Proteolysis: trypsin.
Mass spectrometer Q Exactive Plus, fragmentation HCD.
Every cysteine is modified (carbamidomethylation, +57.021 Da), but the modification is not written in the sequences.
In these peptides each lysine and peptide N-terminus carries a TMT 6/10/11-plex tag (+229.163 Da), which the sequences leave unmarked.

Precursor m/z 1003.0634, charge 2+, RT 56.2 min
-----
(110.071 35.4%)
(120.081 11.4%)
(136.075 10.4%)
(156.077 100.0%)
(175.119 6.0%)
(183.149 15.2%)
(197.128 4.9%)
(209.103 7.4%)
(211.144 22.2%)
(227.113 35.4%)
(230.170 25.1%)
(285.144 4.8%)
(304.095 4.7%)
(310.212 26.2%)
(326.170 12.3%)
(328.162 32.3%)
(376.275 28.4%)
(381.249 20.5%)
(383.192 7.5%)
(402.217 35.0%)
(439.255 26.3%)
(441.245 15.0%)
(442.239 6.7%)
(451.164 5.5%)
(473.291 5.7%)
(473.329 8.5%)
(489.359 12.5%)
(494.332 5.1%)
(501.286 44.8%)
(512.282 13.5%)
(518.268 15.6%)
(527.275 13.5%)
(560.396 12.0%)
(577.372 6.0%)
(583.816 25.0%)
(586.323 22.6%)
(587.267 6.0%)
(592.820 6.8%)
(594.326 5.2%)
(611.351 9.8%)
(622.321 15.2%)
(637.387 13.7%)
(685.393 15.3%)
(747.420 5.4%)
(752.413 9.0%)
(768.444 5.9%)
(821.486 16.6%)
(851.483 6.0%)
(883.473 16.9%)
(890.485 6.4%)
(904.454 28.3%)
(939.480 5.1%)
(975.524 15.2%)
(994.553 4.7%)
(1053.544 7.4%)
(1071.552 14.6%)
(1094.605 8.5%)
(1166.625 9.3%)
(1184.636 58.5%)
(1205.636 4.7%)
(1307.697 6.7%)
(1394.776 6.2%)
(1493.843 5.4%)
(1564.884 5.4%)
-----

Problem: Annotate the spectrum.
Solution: H immonium 110.071 | y1 156.077 | int IP-28 183.149 | int VP 197.128 | y2-18 209.103 | int IP 211.144 | y2 227.113 | cleaved tag 230.170 | int PIV 310.212 | y3 328.162 | int PIVA 381.249 | int PGLD 383.192 | b2 402.217 | y4 441.245 | a3 473.291 | int PIVAL 494.332 | b3 501.286 | y5 512.282 | y6 611.351 | b6 768.444 | y8 821.486 | b7 883.473 | prec-17^2+ 994.553 | b9-18 1053.544 | b9 1071.552 | b10-18 1166.625 | b10 1184.636 | b12 1394.776 | b13 1493.843 | b14 1564.884

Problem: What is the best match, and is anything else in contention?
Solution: GDVPGLDSTIPIVALTAH
How sure: 0.99
Could also be: nothing close

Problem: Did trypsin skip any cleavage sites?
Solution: It has none.